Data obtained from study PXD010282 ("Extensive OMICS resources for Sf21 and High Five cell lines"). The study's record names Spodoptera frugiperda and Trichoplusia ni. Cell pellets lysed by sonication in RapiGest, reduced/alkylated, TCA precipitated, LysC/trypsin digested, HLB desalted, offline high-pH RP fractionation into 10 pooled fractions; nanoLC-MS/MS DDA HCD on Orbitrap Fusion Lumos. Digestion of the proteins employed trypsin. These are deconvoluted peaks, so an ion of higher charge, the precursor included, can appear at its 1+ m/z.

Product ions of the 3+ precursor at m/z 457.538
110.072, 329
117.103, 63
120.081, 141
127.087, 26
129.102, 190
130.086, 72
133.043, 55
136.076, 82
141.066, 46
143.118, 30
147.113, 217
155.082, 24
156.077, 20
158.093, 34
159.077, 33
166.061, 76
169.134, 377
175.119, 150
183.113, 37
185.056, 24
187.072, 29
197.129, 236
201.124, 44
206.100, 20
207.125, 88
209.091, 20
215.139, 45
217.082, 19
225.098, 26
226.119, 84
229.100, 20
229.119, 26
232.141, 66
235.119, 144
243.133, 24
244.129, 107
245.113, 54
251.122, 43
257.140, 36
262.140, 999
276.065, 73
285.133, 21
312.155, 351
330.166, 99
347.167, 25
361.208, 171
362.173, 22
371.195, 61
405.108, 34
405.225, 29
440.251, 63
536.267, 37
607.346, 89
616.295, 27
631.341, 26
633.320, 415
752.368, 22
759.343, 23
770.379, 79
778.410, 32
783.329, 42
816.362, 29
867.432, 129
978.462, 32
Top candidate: VC[Carbamidomethyl]DEPHPMMVR 0.99
PTMs: carbamidomethylation on C2
Chemical formula: C56H91N17O17S3
Intensity explained: 22%
Observed mass: 1369.592 Da
Peak labels:
110.072, 329 <imm(H)>
117.103, 63 <?>
120.081, 141 <?>
127.087, 26 <?>
129.102, 190 <?>
130.086, 72 <?>
133.043, 55 <imm(C(cam))>
136.076, 82 <?>
141.066, 46 <?>
143.118, 30 <?>
147.113, 217 <?>
155.082, 24 <?>
156.077, 20 <?>
158.093, 34 <y1-NH3+>
159.077, 33 <?>
166.061, 76 <?>
169.134, 377 <?>
175.119, 150 <y1+>
183.113, 37 <?>
185.056, 24 <?>
187.072, 29 <?>
197.129, 236 <?>
201.124, 44 <?>
206.100, 20 <?>
207.125, 88 <?>
209.091, 20 <?>
215.139, 45 <?>
217.082, 19 <?>
225.098, 26 <?>
226.119, 84 <?>
229.100, 20 <?>
229.119, 26 <?>
232.141, 66 <?>
235.119, 144 <?>
243.133, 24 <?>
244.129, 107 <?>
245.113, 54 <?>
251.122, 43 <?>
257.140, 36 <?>
262.140, 999 <?>
276.065, 73 <?>
285.133, 21 <?>
312.155, 351 <?>
330.166, 99 <?>
347.167, 25 <?>
361.208, 171 <?>
362.173, 22 <?>
371.195, 61 <?>
405.108, 34 <internal C[Carbamidomethyl]DE>
405.225, 29 <y3+>
440.251, 63 <?>
536.267, 37 <y4+>
607.346, 89 <?>
616.295, 27 <y5-NH3+>
631.341, 26 <?>
633.320, 415 <y5+>
752.368, 22 <?>
759.343, 23 <?>
770.379, 79 <y6+>
778.410, 32 <?>
783.329, 42 <?>
816.362, 29 <?>
867.432, 129 <y7+>
978.462, 32 <y8-H2O+>